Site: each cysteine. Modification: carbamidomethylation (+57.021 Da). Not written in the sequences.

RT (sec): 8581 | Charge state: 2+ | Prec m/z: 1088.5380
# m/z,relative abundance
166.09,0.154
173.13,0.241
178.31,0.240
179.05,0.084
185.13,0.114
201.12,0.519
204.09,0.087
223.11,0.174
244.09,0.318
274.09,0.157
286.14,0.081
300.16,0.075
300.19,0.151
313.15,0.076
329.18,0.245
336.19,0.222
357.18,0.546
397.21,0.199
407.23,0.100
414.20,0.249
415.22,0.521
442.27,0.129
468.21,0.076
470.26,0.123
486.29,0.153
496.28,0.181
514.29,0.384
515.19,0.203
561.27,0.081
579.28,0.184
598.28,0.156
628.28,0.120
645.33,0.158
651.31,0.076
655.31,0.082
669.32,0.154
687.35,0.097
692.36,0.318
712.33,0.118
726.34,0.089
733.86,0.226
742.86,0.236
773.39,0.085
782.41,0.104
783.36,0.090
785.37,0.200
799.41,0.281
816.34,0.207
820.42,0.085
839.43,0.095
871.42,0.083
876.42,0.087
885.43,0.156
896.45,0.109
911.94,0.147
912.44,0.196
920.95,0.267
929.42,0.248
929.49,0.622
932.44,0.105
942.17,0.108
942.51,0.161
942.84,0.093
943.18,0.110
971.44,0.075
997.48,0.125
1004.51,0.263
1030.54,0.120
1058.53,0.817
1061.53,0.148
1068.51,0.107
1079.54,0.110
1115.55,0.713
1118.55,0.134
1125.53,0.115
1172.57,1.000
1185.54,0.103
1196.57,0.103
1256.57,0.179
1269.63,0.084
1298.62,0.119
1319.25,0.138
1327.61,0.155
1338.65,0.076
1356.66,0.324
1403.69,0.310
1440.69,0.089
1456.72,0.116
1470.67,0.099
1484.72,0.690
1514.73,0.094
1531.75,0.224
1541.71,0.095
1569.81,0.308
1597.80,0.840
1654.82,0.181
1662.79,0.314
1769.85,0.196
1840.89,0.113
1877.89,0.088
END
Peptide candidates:
1. SLVDVMQREGGPSQIGDALGF [0.99]
Mods: none
Molecular formula: C93H150N26O32S
Cleavages seen: 19 of 20
From protein: von Willebrand factor (VWF, P04275)
Observed mass: 2175.061 Da
What each peak is: y1 = 166.09; a2 = 173.13; int AL = 185.13; b2 = 201.12; y2 = 223.11; int EGG = 244.09; int IGD = 286.14; int DAL = 300.16; b3 = 300.19; int PSQ = 313.15; int SQI = 329.18; y3 = 336.19; int IGDA = 357.18; b4-H2O = 397.21; y4 = 407.23; int QIGD = 414.20; b4 = 415.22; a5 = 486.29; b5-H2O = 496.28; b5 = 514.29; y6-H2O = 561.27; y6 = 579.28; int PSQIGD = 598.28; b6 = 645.33; y7 = 692.36; b14-H2O 2+ = 733.86; b14 2+ = 742.86; b7 = 773.39; b15 2+ = 799.41; y8 = 820.42; b17-H2O 2+ = 876.42; b17 2+ = 885.43; b18-H2O 2+ = 911.94; b18-H2O 2+ 13C = 912.44; b18 2+ = 920.95; b8 = 929.49; y10 = 1004.51; a9 = 1030.54; b9 = 1058.53; y11 = 1061.53; precursor-H2O 2+ = 1079.54; b10 = 1115.55; y12 = 1118.55; b11 = 1172.57; b12 = 1269.63; b13-H2O = 1338.65; b13 = 1356.66; y14 = 1403.69; a14 = 1456.72; b14 = 1484.72; y15-NH3 = 1514.73; y15 = 1531.75; a15 = 1569.81; b15 = 1597.80; b16 = 1654.82; y16 = 1662.79; b17 = 1769.85; b18 = 1840.89

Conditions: The sample was sourced from Homo sapiens. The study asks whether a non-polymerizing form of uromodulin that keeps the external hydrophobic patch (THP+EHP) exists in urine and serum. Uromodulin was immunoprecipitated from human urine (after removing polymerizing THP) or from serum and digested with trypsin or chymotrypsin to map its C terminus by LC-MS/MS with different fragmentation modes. Sample conditions: method: Orbitrap Fusion Lumos, chymotrypsin digest, EThcD. Protease for the digest: chymotrypsin. Frag. method: HCD.